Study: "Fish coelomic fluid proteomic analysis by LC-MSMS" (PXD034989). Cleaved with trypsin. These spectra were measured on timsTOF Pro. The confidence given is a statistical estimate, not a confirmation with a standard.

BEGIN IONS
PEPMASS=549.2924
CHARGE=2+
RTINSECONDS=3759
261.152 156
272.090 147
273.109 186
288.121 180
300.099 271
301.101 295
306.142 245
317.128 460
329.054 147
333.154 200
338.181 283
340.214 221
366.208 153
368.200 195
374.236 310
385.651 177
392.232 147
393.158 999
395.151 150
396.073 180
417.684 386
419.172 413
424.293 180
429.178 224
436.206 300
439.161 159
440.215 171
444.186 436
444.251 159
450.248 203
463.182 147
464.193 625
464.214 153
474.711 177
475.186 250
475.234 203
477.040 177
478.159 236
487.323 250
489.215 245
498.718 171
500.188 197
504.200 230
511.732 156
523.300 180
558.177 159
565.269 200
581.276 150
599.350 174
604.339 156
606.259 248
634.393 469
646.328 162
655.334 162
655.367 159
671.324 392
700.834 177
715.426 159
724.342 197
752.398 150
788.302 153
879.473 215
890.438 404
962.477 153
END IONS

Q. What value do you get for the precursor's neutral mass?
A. Result 1096.570 Da; calc: (m/z − 1.00728) × 2.

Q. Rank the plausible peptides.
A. FANMFIINK (high)

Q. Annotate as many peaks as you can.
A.
261.152 y2
374.236 y3
487.323 y4
634.393 y5
879.473 y7
333.154 b3
464.193 b4
724.342 b6

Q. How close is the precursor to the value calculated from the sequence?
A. Theoretical m/z = 549.2942, thus error = -3.4 ppm.

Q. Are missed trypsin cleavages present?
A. None were missed.